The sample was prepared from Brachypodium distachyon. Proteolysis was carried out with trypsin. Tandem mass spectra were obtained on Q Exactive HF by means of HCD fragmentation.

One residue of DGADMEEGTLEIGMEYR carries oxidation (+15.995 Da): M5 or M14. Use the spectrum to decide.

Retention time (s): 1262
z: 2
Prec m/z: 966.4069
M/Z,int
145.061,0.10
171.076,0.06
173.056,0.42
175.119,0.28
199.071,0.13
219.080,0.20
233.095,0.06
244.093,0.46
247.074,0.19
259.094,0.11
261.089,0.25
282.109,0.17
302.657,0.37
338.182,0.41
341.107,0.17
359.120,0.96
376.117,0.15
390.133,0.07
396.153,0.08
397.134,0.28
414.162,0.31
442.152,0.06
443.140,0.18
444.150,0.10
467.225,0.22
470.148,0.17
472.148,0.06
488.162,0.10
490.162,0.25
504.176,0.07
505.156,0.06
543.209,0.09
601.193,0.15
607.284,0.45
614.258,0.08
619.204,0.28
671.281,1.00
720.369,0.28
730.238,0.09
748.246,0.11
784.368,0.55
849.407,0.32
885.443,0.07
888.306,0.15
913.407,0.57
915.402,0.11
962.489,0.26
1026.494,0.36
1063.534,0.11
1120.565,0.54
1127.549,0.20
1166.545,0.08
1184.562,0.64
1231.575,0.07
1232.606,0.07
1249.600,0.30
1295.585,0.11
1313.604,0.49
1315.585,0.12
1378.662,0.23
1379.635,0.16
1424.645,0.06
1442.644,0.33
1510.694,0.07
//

The ion evidence from y5 at 671.281, y7 at 913.407 and y10 at 1184.562 matches a modified M14 and not a modification on M5. Result: site M14, DGADMEEGTLEIGM[+15.9949]EYR.

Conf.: 0.99
Peaks accounted for: y1 = 175.119; y2 = 338.182; y3 = 467.225; y4 = 614.258; y5 = 671.281; y6 = 784.368; y7 = 913.407; y8 = 1026.494; y9 = 1127.549; y10 = 1184.562; y11 = 1313.604; y12 = 1442.644; b2 = 173.056; b3 = 244.093; b4 = 359.120; b5 = 490.162; b6 = 619.204; b7 = 748.246; y5-CH4SO = 607.284; y6-CH4SO = 720.369; y7-CH4SO = 849.407; y8-CH4SO = 962.489; y10-CH4SO = 1120.565; y10-H2O = 1166.545; y11-CH4SO = 1249.600; y11-H2O = 1295.585; y12-H2O = 1424.645; b4-H2O = 341.107; b5-H2O = 472.148; b6-H2O = 601.193; b7-H2O = 730.238; b9-H2O = 888.306; a2 = 145.061; internal DM-CO = 219.080; internal ME-CO = 233.095; internal DM = 247.074; internal EE = 259.094; internal ME = 261.089; internal DME = 376.117; internal MEE = 390.133